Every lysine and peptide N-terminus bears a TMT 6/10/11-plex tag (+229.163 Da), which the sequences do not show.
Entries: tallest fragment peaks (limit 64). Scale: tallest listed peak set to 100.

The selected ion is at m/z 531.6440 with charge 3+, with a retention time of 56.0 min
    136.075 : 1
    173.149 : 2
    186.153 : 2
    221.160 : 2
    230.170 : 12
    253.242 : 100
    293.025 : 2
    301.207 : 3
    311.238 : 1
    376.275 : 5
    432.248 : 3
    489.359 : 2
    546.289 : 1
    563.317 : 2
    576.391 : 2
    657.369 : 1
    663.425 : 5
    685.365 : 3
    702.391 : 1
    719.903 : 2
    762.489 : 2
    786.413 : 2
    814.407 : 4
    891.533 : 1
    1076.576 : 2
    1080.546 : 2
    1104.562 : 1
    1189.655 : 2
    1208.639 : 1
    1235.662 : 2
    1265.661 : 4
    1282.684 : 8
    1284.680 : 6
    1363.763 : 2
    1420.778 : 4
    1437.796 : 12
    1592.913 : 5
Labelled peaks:
- 376.275: y1
- 489.359: y2
- 576.391: y3
- 663.425: y4
- 762.489: y5
- 891.533: y6
- 301.207: b1
- 432.248: b2
- 546.289: b3
- 702.391: b4
- 1104.562: b8
- 685.365: b4-NH3
- 814.407: b5-NH3
- 1076.576: a8
- 1592.913: prec
- 230.170: cleaved tag
First choice: AMNREVSSLK (prob. 99%)
Calculated monoisotopic mass: 1591.9122 Da | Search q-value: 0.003 | Taxon: Homo sapiens | Order not shown by the fragments: none

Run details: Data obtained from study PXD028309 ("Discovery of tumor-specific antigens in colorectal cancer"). Species: Homo sapiens. Recorded for this sample: material: colon tissue (tumor and matched normal adjacent tissue); clinical group: colorectal cancer patient; extract: MHC class I immunoprecipitation (W6/32); tmt channels: normal adjacent tissue (126) and tumor (127N). Protein cleavage by trypsin. Instrument | Orbitrap Exploris 480.